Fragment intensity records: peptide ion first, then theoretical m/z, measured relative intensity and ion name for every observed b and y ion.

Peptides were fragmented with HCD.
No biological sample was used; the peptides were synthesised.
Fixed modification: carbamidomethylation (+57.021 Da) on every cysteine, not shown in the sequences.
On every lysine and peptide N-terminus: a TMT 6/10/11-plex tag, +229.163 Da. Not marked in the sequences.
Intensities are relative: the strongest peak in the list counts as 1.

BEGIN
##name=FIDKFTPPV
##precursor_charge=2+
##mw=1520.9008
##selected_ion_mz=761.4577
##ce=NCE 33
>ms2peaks
215.139; 0.27 y2
312.192; 1.00 y3
377.239; 0.11 b1
413.239; 0.03 y4
481.807; 0.08 b4(2+)
490.323; 0.05 b2
555.342; 0.19 b5(2+)
605.350; 0.22 b3
605.865; 0.79 b6(2+)
654.392; 0.08 b7(2+)
702.918; 0.02 b8(2+)
917.566; 0.07 y6
962.608; 0.04 b4
1032.593; 0.02 y7
1109.676; 0.08 b5
1145.677; 0.02 y8
1210.724; 0.22 b6
END

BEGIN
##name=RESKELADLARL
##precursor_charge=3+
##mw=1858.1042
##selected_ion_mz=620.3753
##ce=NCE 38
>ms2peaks
132.102; 0.04 y1
258.161; 0.01 b2(2+)
288.203; 0.02 y2
359.240; 0.33 y3
386.271; 0.11 b1
472.324; 0.67 y4
480.306; 0.04 b4(2+)
515.314; 0.05 b2
544.827; 0.20 b5(2+)
587.351; 0.05 y5
601.369; 0.11 b6(2+)
602.346; 0.02 b3
629.390; 0.02 y9(2+)
636.887; 0.09 b7(2+)
658.388; 0.10 y6
672.906; 0.09 y10(2+)
694.401; 1.00 b8(2+)
737.427; 0.10 y11(2+)
750.943; 0.09 b9(2+)
771.472; 0.06 y7
786.461; 0.20 b10(2+)
900.515; 0.02 y8
END

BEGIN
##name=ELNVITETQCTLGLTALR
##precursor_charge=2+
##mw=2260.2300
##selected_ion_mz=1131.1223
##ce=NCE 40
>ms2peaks
175.119; 0.31 y1
288.203; 0.05 y2
359.213; 0.75 b1
460.288; 0.06 y4
472.297; 0.36 b2
573.372; 0.03 y5
586.340; 1.00 b3
630.393; 0.10 y6
685.408; 0.53 b4
743.477; 0.08 y7
798.492; 0.32 b5
844.525; 0.07 y8
899.540; 0.12 b6
1004.556; 0.07 y9
1028.583; 0.11 b7
1129.630; 0.05 b8
1132.614; 0.08 y10
1233.662; 0.19 y11
1257.689; 0.03 b9
1362.705; 0.10 y12
1463.752; 0.26 y13
1518.767; 0.01 b11
1576.836; 0.20 y14
1631.851; 0.02 b12
1675.905; 0.08 y15
1789.948; 0.07 y16
1903.032; 0.06 y17
END